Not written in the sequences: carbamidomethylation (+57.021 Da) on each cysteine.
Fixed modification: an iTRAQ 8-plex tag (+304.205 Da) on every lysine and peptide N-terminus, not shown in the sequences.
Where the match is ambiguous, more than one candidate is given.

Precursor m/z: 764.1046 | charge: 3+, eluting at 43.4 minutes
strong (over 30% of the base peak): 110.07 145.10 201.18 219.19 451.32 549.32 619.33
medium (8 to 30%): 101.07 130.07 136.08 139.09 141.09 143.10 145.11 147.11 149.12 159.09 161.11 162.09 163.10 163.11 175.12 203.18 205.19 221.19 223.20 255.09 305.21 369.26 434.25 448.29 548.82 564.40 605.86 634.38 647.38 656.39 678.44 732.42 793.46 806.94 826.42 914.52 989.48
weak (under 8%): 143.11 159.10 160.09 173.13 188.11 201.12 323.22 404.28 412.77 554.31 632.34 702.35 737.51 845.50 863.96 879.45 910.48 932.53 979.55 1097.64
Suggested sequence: KSASDLTWDNLK [99%]
Calculated mass: 2289.3097 Da
Error: -7.7 ppm
Matched intensity: 32%
Cleavages seen: 9 of 11
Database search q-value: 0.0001
From protein: Serotransferrin (TF, P02787)
Position in protein: 453-464
Organism: Homo sapiens
Order not shown by the fragments: S4-D5, W8-D9
Peaks accounted for: 159.09 (imm W) | 305.21 (whole tag) | 369.26 (b1^2) | 412.77 (b2^2) | 448.29 (b3^2) | 451.32 (y1) | 549.32 (b5^2) | 564.40 (y2) | 605.86 (b6^2) | 647.38 (b7-H2O^2) | 656.39 (b7^2) | 678.44 (y3) | 737.51 (b1) | 806.94 (b9^2) | 863.96 (b10^2) | 979.55 (y5) | 1097.64 (b5)

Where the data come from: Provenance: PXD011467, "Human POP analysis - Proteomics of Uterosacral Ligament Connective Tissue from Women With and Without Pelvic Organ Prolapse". Species of origin: Homo sapiens. Experimental condition: material: uterosacral ligament connective tissue. For digestion, trypsin was used. Instrument | Q Exactive.